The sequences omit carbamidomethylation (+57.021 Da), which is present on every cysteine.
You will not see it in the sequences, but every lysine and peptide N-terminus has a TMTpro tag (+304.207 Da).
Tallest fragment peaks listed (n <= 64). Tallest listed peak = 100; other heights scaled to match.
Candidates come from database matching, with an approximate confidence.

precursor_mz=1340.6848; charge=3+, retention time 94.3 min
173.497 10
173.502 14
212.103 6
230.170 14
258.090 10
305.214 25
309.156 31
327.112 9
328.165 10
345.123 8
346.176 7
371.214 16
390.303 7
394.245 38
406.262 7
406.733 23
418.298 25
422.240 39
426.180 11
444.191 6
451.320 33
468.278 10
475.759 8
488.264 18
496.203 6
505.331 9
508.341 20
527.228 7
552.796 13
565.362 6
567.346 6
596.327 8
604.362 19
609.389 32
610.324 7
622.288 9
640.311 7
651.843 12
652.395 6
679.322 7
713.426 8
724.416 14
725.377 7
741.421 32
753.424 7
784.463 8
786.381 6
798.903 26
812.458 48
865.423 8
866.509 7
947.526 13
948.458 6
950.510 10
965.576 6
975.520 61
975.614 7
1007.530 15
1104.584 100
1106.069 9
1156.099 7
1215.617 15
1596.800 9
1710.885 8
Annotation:
451.320 → y1
508.341 → y2
609.389 → y3
724.416 → y4
950.510 → y6
475.759 → y6^2+
1007.530 → y7
1104.584 → y8
552.796 → y8^2+
1156.099 → y19^2+
418.298 → b1
604.362 → b3
741.421 → b4
371.214 → b4^2+
812.458 → b5
406.733 → b5^2+
975.520 → b6
488.264 → b6^2+
610.324 → b8^2+
1596.800 → b11
798.903 → b11^2+
1215.617 → y9-NH3
651.843 → b9-H2O^2+
725.377 → b10-H2O^2+
1106.069 → b17-NH3^2+
390.303 → a1
713.426 → a4
784.463 → a5
947.526 → a6
212.103 → PN internal
258.090 → PC internal
309.156 → PPN internal
327.112 → PCS-H2O internal
328.165 → PFT-H2O internal
345.123 → PCS internal
346.176 → PFT internal
422.240 → IPPN internal
444.191 → PCSV internal
496.203 → PGPED internal
622.288 → PFTFE internal
679.322 → PPNLPC internal
305.214 → cleaved tag
Assignment: LGEHAYPFTFEIPPNLPCSVTLQPGPEDTGK (confidence 0.90)
Modified residues: only the fixed ones | Chemical formula: C171[13C]14H281N39[15N]4O54S | Mass error: -7.7 ppm | Backbone bonds with an ion: 15 of 30 | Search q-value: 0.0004 | Residues whose order the peaks leave open: G2-E3, P7-F8, T9-E11, P13-Q23, P26-E27

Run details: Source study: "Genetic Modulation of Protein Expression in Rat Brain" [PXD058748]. Sampled organism(s): Rattus norvegicus. The sample: material: whole brain. The protease here was trypsin. Fragment spectra were generated by HCD and measured on Orbitrap Fusion.